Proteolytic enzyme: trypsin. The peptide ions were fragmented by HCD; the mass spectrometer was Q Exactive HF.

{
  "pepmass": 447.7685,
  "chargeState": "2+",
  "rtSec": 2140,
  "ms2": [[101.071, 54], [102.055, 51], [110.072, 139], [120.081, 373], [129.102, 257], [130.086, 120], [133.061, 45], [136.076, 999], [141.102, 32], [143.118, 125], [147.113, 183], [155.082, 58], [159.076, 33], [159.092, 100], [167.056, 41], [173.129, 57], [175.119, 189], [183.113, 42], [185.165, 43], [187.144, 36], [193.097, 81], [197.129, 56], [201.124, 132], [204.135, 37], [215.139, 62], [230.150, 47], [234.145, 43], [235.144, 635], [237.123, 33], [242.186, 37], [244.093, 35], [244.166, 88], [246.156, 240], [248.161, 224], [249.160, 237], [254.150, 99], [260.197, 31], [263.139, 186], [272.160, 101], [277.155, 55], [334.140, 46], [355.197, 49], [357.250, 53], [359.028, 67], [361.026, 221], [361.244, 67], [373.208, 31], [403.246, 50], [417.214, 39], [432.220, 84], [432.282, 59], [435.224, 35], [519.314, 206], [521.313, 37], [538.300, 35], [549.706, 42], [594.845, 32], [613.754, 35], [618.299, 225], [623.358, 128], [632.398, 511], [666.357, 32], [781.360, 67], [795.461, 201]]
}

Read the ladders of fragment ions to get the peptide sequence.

Precursor (2+) at m/z 447.7685: neutral mass 893.522 Da.

From a start of water plus a proton (19.018), the y ions read from the C-terminal end:
y1 147.113: +128.095 = K
y2 248.161: +101.048 = T
y3 361.244: +113.083 = L/I
y4 432.282: +71.038 = A
y5 519.314: +87.032 = S
y6 632.398: +113.084 = L/I
y7 795.461: +163.063 = Y
Spacing between the final y ion and MH+: 99.07 = V

Peptide: VYLSAITK | calculated mass: 893.522 Da. The mass differences alone cannot distinguish L from I.

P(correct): 99%
Peak labels: 129.10: y1-H2O | 130.09: y1-NH3 | 136.08: imm(Y) | 147.11: y1 | 159.08: int SA | 173.13: int LS-CO | 183.11: int LS-H2O | 187.14: int IT-CO | 197.13: int IT-H2O | 201.12: int LS | 215.14: int IT | 230.15: y2-H2O | 235.14: a2 | 248.16: y2 | 249.16: int YL-CO | 254.15: int LSA-H2O | 263.14: b2 | 272.16: int LSA | 277.16: int YL | 361.24: y3 | 373.21: int SAIT | 432.28: y4 | 435.22: int YLSA | 519.31: y5 | 632.40: y6 | 795.46: y7